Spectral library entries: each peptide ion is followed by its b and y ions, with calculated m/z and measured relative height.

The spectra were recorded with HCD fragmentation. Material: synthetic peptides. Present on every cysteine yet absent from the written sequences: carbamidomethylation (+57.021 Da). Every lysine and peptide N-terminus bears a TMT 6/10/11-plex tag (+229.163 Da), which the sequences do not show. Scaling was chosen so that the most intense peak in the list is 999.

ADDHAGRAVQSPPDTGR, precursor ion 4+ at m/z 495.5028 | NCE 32
[
175.119   40 <y1>
232.140   20 <y2>
273.138   80 <y5++>
301.207   20 <b1>
318.165   20 <b7+++>
321.664   659 <y6++>
333.188   509 <y3>
334.664   240 <b4++>
341.844   10 <b8+++>
365.180   10 <y7++>
370.182   50 <b5++>
374.867   60 <b9+++>
416.234   310 <b2>
417.553   400 <b10+++>
437.897   10 <y13+++>
446.564   280 <b11+++>
448.215   150 <y4>
476.744   30 <b7++>
478.914   30 <b12+++>
483.583   40 <y14+++>
512.262   50 <b8++>
521.926   50 <y15+++>
531.261   400 <b3>
545.268   999 <y5>
549.608   20 <b14+++>
561.796   220 <b9++>
620.823   150 <y12++>
625.826   420 <b10++>
642.321   310 <y6>
656.342   420 <y13++>
668.320   10 <b4>
669.342   589 <b11++>
729.353   110 <y7>
]

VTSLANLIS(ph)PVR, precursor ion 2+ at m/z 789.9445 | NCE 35
[
175.119   759 <y1>
329.239   639 <b1>
371.240   999 <y3>
430.286   230 <b2>
517.318   220 <b3>
630.402   240 <b4>
701.440   220 <b5>
815.482   400 <b6>
928.567   380 <b7>
1041.651   110 <b8>
1404.770   70 <b11>
]

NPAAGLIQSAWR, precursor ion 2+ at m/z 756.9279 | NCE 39
[
175.119   380 <y1>
344.213   999 <b1>
361.198   50 <y2>
432.235   40 <y3>
441.266   80 <b2>
512.303   150 <b3>
519.267   60 <y4>
583.340   100 <b4>
585.325   20 <y11++>
640.362   220 <b5>
647.326   70 <y5>
753.446   310 <b6>
760.410   70 <y6>
866.530   130 <b7>
873.494   30 <y7>
930.516   110 <y8>
994.588   40 <b8>
1001.553   150 <y9>
1072.590   70 <y10>
1081.620   30 <b9>
1152.657   60 <b10>
1169.643   629 <y11>
]

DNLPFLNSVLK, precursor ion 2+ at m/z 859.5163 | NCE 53
[
345.197   999 <b1>
376.276   180 <y1>
459.240   679 <b2>
489.360   80 <y2>
572.324   170 <b3>
588.428   20 <y3>
669.377   40 <b4>
675.460   10 <y4>
816.445   40 <b5>
]

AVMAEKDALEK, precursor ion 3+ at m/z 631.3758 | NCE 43
[
301.207   999 <b1>
376.276   529 <y1>
400.276   589 <b2>
505.318   240 <y2>
531.316   310 <b3>
544.831   30 <b6++>
581.366   60 <y6++>
602.353   529 <b4>
618.402   110 <y3>
637.863   100 <b8++>
645.887   20 <y7++>
681.406   60 <y8++>
689.440   280 <y4>
694.405   40 <b9++>
731.396   130 <b5>
746.926   60 <y9++>
758.926   40 <b10++>
796.460   40 <y10++>
804.466   110 <y5>
1203.681   30 <b7>
]

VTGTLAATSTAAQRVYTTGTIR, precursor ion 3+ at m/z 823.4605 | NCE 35
[
175.119   619 <y1>
288.203   50 <y2>
329.239   420 <b1>
430.286   140 <b2>
446.272   50 <y4>
487.308   110 <b3>
588.355   220 <b4>
648.367   100 <y6>
668.870   40 <y12++>
701.440   280 <b5>
762.910   80 <y14++>
772.477   270 <b6>
779.941   150 <b14++>
811.431   200 <y7>
813.434   150 <y15++>
829.475   80 <b15++>
843.514   230 <b7>
848.952   90 <y16++>
884.471   170 <y17++>
910.499   240 <y8>
911.007   100 <b16++>
941.013   170 <y18++>
944.561   100 <b8>
961.531   70 <b17++>
991.537   100 <y19++>
1020.048   330 <y20++>
1040.565   110 <b19++>
1070.572   999 <y21++>
1091.089   350 <b20++>
1147.631   300 <b21++>
1274.715   90 <b12>
]

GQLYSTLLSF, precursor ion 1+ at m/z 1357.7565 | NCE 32
[
287.192   60 <b1>
415.250   340 <b2>
528.334   529 <b3>
691.398   629 <b4>
778.430   519 <b5>
879.477   879 <b6>
992.561   999 <b7>
1105.646   739 <b8>
1192.677   290 <b9>
]

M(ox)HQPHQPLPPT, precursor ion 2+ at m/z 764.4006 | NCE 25
[
217.118   50 <y2>
314.171   999 <y3>
438.721   20 <b5++>
502.750   190 <b6++>
514.265   20 <b2>
524.308   110 <y5>
551.277   50 <b7++>
607.819   799 <b8++>
642.323   90 <b3>
652.366   40 <y6>
656.345   70 <b9++>
704.872   20 <b10++>
876.435   60 <b5>
886.478   30 <y8>
1004.493   240 <b6>
1214.630   430 <b8>
]

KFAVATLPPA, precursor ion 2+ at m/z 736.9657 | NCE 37
[
187.108   789 <y2>
284.160   999 <y3>
488.323   350 <b5++>
538.847   350 <b6++>
587.428   110 <b1>
595.389   40 <b7++>
734.497   50 <b2>
805.534   90 <b3>
904.602   90 <b4>
975.639   110 <b5>
1076.687   110 <b6>
1189.771   20 <b7>
]

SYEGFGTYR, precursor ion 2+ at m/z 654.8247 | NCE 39
[
175.119   999 <y1>
317.202   470 <b1>
322.164   40 <y5++>
338.182   170 <y2>
439.230   30 <y3>
480.266   220 <b2>
496.251   100 <y4>
609.308   390 <b3>
643.320   40 <y5>
666.330   569 <b4>
700.341   460 <y6>
813.398   230 <b5>
829.384   100 <y7>
870.419   310 <b6>
971.467   160 <b7>
992.447   100 <y8>
]

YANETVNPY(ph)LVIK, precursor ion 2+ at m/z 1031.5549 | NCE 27
[
376.276   689 <y1>
393.234   180 <b1>
464.271   140 <b2>
489.360   280 <y2>
578.314   110 <b3>
588.428   150 <y3>
701.512   60 <y4>
707.356   210 <b4>
808.404   150 <b5>
907.472   559 <b6>
944.542   20 <y5>
1021.515   999 <b7>
1041.595   919 <y6>
1155.638   430 <y7>
1254.706   80 <y8>
1355.754   100 <y9>
1361.598   30 <b9>
1474.682   50 <b10>
1573.750   80 <b11>
1598.839   50 <y11>
1669.876   60 <y12>
1686.834   150 <b12>
]

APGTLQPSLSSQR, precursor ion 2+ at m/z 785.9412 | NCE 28
[
175.119   110 <y1>
301.207   999 <b1>
303.178   10 <y2>
390.210   20 <y3>
398.260   10 <b2>
455.282   20 <b3>
477.242   30 <y4>
556.329   50 <b4>
590.326   10 <y5>
635.841   280 <y12++>
669.413   70 <b5>
677.358   10 <y6>
774.410   290 <y7>
797.472   230 <b6>
902.469   60 <y8>
981.557   10 <b8>
1015.553   30 <y9>
1094.641   20 <b9>
1116.601   10 <y10>
1173.622   20 <y11>
1181.673   10 <b10>
1270.675   370 <y12>
1396.763   10 <b12>
]